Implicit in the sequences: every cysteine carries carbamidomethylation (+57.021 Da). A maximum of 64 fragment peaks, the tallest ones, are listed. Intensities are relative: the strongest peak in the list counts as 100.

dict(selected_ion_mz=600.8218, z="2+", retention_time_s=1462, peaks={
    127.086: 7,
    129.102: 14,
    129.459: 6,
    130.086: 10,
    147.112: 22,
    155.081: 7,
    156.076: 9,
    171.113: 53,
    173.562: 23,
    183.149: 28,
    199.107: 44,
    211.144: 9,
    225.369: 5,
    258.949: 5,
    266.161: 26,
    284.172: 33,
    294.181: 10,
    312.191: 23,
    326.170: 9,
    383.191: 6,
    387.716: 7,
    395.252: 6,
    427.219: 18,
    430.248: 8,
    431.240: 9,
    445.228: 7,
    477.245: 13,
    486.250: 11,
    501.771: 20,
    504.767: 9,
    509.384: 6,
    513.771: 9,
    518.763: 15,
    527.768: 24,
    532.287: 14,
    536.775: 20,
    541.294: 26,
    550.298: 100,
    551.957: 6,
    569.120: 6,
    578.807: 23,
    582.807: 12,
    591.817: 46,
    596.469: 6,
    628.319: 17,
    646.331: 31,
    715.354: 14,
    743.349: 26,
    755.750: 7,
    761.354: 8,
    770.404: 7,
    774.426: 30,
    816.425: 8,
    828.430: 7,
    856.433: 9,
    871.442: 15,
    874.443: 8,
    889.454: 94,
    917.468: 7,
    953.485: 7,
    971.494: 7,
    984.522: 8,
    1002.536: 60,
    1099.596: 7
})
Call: TPIDKNTFHK (99%)
Elemental formula: C54H85N15O16 | Explained intensity: 73% | Measured neutral mass: 1199.629 Da | Order not fixed by the main ion series: none
Fragment matches: {"y9^2+": 550.298, "y7": 889.454, "y8": 1002.536, "a2": 171.113, "parent-H2O^2+": 591.817, "b2": 199.107, "y2": 284.172, "y5": 646.331, "y6": 774.426, "int(PI-CO)": 183.149, "y2-H2O": 266.161, "y9-H2O^2+": 541.294, "b9^2+": 527.768, "b3": 312.191, "y1": 147.112, "y8^2+": 501.771, "b4": 427.219, "y5-H2O": 628.319, "y7-H2O": 871.442, "b9-H2O^2+": 518.763, "y1-H2O": 129.102, "y4": 532.287, "y1-NH3": 130.086, "b3-H2O": 294.181, "int(PI)": 211.144, "int(PID)": 326.170, "y3": 431.240, "y8-H2O": 984.522, "y6^2+": 387.716, "y7^2+": 445.228, "b8": 917.468, "y9": 1099.596, "b7": 770.404}

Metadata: Proteins were subjected to digestion with trypsin. Acquired on Orbitrap Fusion.